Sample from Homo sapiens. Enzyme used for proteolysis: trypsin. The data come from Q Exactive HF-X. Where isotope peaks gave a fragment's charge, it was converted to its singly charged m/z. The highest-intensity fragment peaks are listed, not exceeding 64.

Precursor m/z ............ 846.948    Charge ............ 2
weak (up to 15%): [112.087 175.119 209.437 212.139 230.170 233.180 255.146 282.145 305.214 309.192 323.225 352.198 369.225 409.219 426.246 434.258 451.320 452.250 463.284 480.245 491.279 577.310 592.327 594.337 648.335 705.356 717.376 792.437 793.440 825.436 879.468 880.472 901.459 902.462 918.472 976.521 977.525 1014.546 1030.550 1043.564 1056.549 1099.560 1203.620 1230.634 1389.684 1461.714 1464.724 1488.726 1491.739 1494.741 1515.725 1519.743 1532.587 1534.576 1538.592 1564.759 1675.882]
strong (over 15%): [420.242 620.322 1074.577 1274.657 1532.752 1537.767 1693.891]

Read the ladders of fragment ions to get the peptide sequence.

With a charge of 2+, the precursor at m/z 846.948 amounts to 1691.881 Da as a neutral molecule.

The y-ion series, read from the C-terminus, with a start of 19.018 (water plus a proton):
y1 175.119: +156.101 = R
y3 369.225: +194.106 = possibly P + P
y4 426.246: +57.021 = G
y6 594.337: +168.091 = a gap that fits A + P (order open)
y8 792.437: +198.100 = a gap that fits P + T (order open)
y9 879.468: +87.031 = S
y10 976.521: +97.053 = P
Last y ion to MH+: 716.37 = a gap that this step does not resolve

Starting from a proton (1.007), the b series reads from the N-terminus:
b1 420.242: +419.235 = D with the terminal +304.21
b2 491.279: +71.037 = A
b3 620.322: +129.043 = E
b4 717.376: +97.054 = P
b6 901.459: +184.083 = a gap that fits P + S (order open)
b8 1099.560: +198.101 = a gap that fits P + T (order open)

Combined: [+304.2071]-DAEPPS[gap 198.101][gap 168.091]G[gap 194.106]R. These steps give only the mass of each gap.

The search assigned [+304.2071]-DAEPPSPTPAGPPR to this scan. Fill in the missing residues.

198.101 = PT (calculated 198.100)
168.091 = PA (calculated 168.090)
194.106 = PP (calculated 194.106)
The whole peptide comes to 1691.880 Da, against 1691.881 measured.

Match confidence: confident
Ions assigned:
112.09 → imm R-NH3
175.12 → y1
255.15 → y2-NH3
282.15 → int. PPS
305.21 → tag ion
352.20 → y3-NH3
369.23 → y3
409.22 → y4-NH3
420.24 → b1
426.25 → y4
463.28 → a2
480.25 → int. PPSPT
491.28 → b2
577.31 → y6-NH3
592.33 → a3
594.34 → y6
620.32 → b3
717.38 → b4
792.44 → y8
793.44 → y8 iso1
879.47 → y9
901.46 → b6
902.46 → b6 iso1
976.52 → y10
1056.55 → y11-NH3
1099.56 → b8